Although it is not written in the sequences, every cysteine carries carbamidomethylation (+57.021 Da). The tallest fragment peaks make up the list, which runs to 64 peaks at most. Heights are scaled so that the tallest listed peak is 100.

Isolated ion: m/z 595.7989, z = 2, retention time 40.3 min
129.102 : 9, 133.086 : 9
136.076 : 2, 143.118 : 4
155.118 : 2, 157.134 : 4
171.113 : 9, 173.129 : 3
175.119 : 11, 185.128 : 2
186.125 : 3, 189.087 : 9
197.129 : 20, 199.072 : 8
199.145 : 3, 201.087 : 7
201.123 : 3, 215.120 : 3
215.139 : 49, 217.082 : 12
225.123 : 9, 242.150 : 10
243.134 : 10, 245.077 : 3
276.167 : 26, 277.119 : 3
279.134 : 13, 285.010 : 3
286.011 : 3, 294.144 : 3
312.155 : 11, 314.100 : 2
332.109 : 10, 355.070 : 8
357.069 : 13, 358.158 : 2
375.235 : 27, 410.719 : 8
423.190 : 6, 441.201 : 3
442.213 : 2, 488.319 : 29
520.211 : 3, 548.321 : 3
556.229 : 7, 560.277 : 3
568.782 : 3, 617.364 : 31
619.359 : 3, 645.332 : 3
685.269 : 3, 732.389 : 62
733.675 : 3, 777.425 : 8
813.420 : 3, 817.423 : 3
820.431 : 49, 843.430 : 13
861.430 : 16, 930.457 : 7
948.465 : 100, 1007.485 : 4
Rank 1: ELSEDELVTR
Certainty: 99%
Alternative assignments: none
Matched intensity: 66%
Cleavages seen: 8 of 9
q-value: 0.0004
Measured neutral mass: 1189.583 Da
Order not fixed by the main ion series: E1-L2
Labelled peaks:
173.129,internal LS-CO
175.119,y1
189.087,internal SE-CO
199.072,internal SE-H2O
201.123,internal LS
215.139,a2
217.082,internal SE
225.123,b2-H2O
243.134,b2
245.077,internal ED
276.167,y2
312.155,b3-H2O
314.100,internal SED-H2O
332.109,internal SED
375.235,y3
441.201,b4-H2O
488.319,y4
556.229,b5-H2O
617.364,y5
685.269,b6-H2O
732.389,y6
843.430,y7-H2O
861.430,y7
930.457,y8-H2O
948.465,y8

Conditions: Proteins were subjected to digestion with trypsin. For these measurements the instrument was Q Exactive and fragmentation was done by HCD.